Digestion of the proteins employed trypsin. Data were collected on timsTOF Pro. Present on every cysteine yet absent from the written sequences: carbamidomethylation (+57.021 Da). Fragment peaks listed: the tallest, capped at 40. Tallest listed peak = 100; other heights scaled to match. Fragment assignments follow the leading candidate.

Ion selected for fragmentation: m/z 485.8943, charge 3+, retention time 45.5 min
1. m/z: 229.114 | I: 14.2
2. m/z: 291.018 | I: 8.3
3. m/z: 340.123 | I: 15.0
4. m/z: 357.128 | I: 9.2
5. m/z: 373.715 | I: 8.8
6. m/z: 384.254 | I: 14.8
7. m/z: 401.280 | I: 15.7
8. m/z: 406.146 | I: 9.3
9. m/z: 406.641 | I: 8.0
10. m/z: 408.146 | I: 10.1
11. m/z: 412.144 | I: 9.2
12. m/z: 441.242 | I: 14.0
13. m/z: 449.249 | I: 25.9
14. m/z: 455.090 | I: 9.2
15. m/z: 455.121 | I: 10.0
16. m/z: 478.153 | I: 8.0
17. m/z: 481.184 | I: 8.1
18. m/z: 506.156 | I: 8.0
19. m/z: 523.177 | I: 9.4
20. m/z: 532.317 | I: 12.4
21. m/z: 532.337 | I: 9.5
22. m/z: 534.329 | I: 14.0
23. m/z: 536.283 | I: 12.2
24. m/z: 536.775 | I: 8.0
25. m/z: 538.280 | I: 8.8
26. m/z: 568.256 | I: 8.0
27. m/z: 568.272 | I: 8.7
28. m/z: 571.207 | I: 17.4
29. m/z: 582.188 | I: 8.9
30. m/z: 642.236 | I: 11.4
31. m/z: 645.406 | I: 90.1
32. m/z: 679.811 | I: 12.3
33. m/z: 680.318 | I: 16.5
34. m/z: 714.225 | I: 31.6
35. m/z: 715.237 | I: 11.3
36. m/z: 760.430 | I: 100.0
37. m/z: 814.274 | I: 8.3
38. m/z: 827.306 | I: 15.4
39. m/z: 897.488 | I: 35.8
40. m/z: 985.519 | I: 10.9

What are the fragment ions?
760.430 [y6], 645.406 [y5], 897.488 [y7], 449.249 [y7++], 680.318 [y12++ 13C], 401.280 [y3], 340.123 [internal SHD], 384.254 [y3-NH3], 679.811 [y12++], 536.283 [y9++], 532.337 [y4], 406.146 [b8++]

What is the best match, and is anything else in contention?
PGDDSSHDLMLLR (confidence 0.99)

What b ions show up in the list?
b8.

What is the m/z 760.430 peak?
m/z 760.430 represents y6, namely the last 6 residues (DLMLLR), charge 1+.